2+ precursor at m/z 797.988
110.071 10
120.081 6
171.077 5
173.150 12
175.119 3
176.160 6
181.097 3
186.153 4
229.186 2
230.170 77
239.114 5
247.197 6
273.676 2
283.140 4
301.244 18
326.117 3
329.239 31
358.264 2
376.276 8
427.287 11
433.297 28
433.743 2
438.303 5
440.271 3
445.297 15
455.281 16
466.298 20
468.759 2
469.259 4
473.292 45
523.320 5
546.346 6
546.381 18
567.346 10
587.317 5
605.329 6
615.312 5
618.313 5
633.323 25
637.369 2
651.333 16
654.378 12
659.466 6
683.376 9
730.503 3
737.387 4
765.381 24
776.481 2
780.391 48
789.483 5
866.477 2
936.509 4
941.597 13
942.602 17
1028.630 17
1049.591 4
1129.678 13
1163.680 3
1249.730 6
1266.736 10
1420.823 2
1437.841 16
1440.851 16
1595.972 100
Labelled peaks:
* 110.07 = immonium H
* 230.17 = intact tag
* 283.14 = PNA internal
* 301.24 = a1
* 329.24 = b1
* 358.26 = y1-H2O
* 376.28 = y1
* 433.30 = y2
* 438.30 = a2
* 466.30 = b2
* 468.76 = b7++
* 546.38 = y3
* 567.35 = b3
* 654.38 = b4
* 659.47 = y4
* 730.50 = y5
* 936.51 = b7
* 941.60 = y7
* 1028.63 = y8
* 1049.59 = b8
* 1129.68 = y9
* 1266.74 = y10
Ranking: {"(tmt)-VHTSPNAIIGK(tmt)": "99%"}
Bonds covered: 9 of 10 | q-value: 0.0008 | Source protein: Protein-glutamine gamma-glutamyltransferase K (TGM1, P22735) | Residues: 209-219 | Measured neutral mass: 1593.961 Da | Order taken from the database: P5-N6

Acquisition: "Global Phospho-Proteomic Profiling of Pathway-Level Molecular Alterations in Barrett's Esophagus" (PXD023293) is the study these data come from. Species: Homo sapiens. Sample conditions: material: esophageal biopsy; multiplexed: Barrett's esophagus, paired adjacent normal and non-Barrett's control biopsies. Digested with trypsin. The peptides were measured on Q Exactive HF-X. Fragment m/z values are singly charged equivalents where a charge could be assigned, and as recorded otherwise.